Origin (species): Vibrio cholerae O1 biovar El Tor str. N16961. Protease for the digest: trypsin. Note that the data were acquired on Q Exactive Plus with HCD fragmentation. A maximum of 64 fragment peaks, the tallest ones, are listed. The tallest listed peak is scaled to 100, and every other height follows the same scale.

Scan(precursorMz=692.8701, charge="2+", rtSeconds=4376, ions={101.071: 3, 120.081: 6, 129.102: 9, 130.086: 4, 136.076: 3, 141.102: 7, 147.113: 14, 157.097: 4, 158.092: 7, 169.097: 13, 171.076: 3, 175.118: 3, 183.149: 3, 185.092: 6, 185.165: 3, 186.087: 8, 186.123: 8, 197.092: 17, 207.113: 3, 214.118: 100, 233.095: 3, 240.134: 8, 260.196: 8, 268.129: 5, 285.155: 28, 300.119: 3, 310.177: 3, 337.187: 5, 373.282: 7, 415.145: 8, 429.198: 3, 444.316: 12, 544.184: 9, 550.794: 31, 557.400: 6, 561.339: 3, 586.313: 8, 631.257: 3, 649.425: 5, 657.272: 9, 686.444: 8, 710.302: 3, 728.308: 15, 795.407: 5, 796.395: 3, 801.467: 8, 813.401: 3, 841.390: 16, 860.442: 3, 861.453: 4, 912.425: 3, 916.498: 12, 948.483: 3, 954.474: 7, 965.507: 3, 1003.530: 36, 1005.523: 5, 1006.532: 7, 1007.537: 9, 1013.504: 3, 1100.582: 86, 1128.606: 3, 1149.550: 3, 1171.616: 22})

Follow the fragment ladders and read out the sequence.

The precursor m/z of 692.8701 at charge 2+ translates to a neutral mass of 1383.726 Da.

We read the y series from the C-terminus, starting from water plus a proton (19.018):
y1 147.113: +128.095 = K
y2 260.196: +113.083 = L/I
y3 373.282: +113.086 = L/I
y4 444.316: +71.034 = A
y5 557.400: +113.084 = L/I
y6 686.444: +129.044 = E
y7 801.467: +115.023 = D
y8 916.498: +115.031 = D
y9 1003.530: +87.032 = S
y10 1100.582: +97.052 = P
y11 1171.616: +71.034 = A
Remainder from the last y ion to MH+: 213.12 = a gap that may be G + R, or N + V (this step gives no order)

b ladder, starting at 1.007 for a proton, read from the N-terminus:
b2 214.118: +213.111 = a gap that may be G + R, or N + V (this step gives no order)
b3 285.155: +71.037 = A

Reading, N- to C-terminus: <gap 213.111>APSDDELALLK (unresolved stretches are given as masses). I and L are not distinguished.

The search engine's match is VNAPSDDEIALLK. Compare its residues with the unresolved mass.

213.111 Da is VN, whose residues add up to 213.111.
Calculated mass 1383.725 Da; observed 1383.726 Da.

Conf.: very strong, 99%
Fragment matches:
m/z 147.11: y1
m/z 260.20: y2
m/z 373.28: y3
m/z 444.32: y4
m/z 557.40: y5
m/z 686.44: y6
m/z 801.47: y7
m/z 916.50: y8
m/z 1003.53: y9
m/z 1100.58: y10
m/z 550.79: y10++
m/z 1171.62: y11
m/z 586.31: y11++
m/z 214.12: b2
m/z 285.16: b3
m/z 129.10: y1-H2O
m/z 130.09: y1-NH3
m/z 197.09: b2-NH3
m/z 268.13: b3-NH3
m/z 186.12: a2
m/z 141.10: int AP-CO
m/z 157.10: int PS-CO
m/z 158.09: int NA-CO
m/z 169.10: int AP
m/z 185.09: int PS
m/z 186.09: int NA
m/z 300.12: int PSD
m/z 415.15: int PSDD
m/z 429.20: int DEIA
m/z 544.18: int PSDDE
m/z 657.27: int PSDDEI